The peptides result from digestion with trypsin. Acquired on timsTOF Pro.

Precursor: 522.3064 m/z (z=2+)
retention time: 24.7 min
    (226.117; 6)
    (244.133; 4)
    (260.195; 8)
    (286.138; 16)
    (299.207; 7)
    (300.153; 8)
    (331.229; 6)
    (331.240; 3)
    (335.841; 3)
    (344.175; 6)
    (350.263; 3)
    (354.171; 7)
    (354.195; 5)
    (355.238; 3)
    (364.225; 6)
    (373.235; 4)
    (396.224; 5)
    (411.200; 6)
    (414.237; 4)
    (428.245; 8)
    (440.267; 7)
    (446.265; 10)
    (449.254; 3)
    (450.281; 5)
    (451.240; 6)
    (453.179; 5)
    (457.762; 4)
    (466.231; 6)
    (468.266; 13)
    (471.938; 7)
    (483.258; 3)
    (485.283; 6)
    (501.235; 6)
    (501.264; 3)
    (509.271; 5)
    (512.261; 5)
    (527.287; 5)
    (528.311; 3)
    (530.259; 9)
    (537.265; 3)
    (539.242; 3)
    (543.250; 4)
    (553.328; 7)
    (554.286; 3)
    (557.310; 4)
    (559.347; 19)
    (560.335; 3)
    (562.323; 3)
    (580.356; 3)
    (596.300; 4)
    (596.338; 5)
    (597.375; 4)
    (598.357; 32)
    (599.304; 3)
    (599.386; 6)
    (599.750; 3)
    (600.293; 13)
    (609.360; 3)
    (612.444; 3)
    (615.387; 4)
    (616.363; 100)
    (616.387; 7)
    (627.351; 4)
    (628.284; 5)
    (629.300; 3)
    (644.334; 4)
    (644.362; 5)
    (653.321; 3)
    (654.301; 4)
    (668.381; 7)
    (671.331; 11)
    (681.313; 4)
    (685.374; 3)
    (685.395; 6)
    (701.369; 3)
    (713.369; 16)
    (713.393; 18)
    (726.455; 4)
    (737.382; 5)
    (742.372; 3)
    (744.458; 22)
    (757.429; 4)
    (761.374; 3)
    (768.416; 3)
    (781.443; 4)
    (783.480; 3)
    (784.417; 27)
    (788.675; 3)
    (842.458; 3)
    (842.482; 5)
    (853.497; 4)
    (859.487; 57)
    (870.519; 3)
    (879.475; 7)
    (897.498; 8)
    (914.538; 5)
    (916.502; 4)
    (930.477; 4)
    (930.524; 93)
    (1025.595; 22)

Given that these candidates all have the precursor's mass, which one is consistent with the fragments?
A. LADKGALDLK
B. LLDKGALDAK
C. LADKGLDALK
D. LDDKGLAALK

(C)

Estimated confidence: confident, 99%
Annotation:
- y2, 260.195
- y3, 331.229
- y4, 446.265
- y5, 559.347
- y6, 616.363
- y7, 744.458
- y8, 859.487
- y9, 930.524
- b3, 300.153
- b4, 428.245
- b6, 598.357
- b7, 713.393
- b8, 784.417
- b9, 897.498
- b9++, 449.254
- y7-H2O, 726.455
- y7-NH3++, 364.225
- y8-NH3, 842.458
- int GLD, 286.138
- int KGL, 299.207